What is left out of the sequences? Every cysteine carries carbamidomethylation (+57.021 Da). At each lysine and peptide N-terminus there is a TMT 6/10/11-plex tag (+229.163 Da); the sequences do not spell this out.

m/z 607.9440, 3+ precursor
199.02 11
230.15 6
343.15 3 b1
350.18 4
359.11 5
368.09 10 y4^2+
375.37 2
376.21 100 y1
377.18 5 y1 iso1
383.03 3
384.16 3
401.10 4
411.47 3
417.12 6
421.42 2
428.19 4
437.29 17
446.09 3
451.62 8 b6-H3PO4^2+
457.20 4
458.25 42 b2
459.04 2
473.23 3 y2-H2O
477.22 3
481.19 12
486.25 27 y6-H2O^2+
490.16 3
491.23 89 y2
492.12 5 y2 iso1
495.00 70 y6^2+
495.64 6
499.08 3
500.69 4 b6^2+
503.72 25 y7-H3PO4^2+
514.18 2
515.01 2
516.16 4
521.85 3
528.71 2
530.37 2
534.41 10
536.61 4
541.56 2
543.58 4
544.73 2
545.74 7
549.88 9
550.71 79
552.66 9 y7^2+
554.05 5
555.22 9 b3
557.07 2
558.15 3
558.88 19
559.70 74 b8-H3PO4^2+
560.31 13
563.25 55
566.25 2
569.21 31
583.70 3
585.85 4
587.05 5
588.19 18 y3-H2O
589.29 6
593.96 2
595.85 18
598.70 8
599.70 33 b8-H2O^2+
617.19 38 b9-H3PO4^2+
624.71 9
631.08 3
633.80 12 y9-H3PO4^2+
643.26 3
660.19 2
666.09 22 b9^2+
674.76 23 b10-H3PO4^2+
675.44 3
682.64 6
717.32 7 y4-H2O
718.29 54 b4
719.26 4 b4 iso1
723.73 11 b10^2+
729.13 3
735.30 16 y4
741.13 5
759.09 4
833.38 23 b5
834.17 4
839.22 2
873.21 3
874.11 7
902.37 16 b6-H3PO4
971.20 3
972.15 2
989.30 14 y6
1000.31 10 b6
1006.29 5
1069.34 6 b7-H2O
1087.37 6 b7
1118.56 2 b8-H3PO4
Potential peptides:
1) LDPYDS[Phospho]SEDDK (very likely, 90%)
2) LDPYDSS[Phospho]EDDK (long shot, 10%)
Elemental formula: C69[13C]8H119N14[15N]2O32P
Calculated mass: 1820.8123 Da
Matched intensity: 62%
Protein: Septin-4 (SEPTIN4, O43236)
Position in protein: 112-122
Measured neutral mass: 1820.810 Da
Residues the ladder does not order: E8-D9

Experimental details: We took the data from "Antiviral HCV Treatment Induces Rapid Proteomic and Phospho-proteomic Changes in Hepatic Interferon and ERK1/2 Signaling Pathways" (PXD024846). Organism of origin: Homo sapiens. Sample conditions: material: liver biopsy; clinical group: chronic hepatitis C virus infection; treatment: before and after direct-acting antiviral therapy mixed in TMT plex. The spectra were recorded on Orbitrap Fusion. Fragment masses are of low resolution, good to about 0.5 m/z.